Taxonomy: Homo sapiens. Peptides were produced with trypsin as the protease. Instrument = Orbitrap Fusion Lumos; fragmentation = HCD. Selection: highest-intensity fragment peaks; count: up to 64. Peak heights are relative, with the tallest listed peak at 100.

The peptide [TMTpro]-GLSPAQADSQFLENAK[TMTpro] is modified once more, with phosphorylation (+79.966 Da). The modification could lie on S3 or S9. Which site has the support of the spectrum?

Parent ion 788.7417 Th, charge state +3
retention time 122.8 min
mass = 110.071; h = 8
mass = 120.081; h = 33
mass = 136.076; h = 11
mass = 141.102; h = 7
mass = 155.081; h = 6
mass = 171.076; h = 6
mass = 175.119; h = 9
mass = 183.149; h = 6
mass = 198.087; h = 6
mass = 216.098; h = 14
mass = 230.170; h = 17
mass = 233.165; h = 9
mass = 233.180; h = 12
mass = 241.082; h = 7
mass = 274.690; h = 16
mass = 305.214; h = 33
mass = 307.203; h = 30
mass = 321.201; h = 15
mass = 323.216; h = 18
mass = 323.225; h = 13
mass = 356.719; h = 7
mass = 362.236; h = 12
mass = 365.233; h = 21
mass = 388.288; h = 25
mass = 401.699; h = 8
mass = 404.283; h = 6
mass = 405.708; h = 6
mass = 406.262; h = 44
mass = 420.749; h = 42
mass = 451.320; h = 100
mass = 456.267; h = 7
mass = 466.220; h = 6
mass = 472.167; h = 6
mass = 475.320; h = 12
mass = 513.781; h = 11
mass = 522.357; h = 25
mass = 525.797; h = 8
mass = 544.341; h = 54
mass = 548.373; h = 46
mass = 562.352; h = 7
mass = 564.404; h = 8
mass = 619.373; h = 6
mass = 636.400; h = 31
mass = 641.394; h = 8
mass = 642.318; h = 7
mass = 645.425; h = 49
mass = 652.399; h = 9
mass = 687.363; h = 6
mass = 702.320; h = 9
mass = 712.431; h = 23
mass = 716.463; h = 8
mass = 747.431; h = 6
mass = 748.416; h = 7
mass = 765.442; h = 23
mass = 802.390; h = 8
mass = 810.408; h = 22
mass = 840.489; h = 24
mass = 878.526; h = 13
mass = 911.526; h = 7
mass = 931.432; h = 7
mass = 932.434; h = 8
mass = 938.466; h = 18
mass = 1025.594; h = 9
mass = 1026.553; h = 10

Judged by b3 at 642.318, b5 at 810.408 and b6 at 938.466, the fit is to S3 and not to S9. The site is S3: [TMTpro]-GLS[Phospho]PAQADSQFLENAK[TMTpro].

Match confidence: 99%
Peaks accounted for: imm(F) at 120.081, int SQ-18 at 198.087, int SQ at 216.098, whole tag at 305.214, b1 at 362.236, y1 at 451.320, b2 at 475.320, y2 at 522.357, b3-98 at 544.341, y3-17 at 619.373, y3 at 636.400, b4-98 at 641.394, b3 at 642.318, b5-98 at 712.431, y4-18 at 747.431, y4-17 at 748.416, y4 at 765.442, b5 at 810.408, b6-98 at 840.489, y5 at 878.526, b7-98 at 911.526, b6 at 938.466, y6 at 1025.594, b8-98 at 1026.553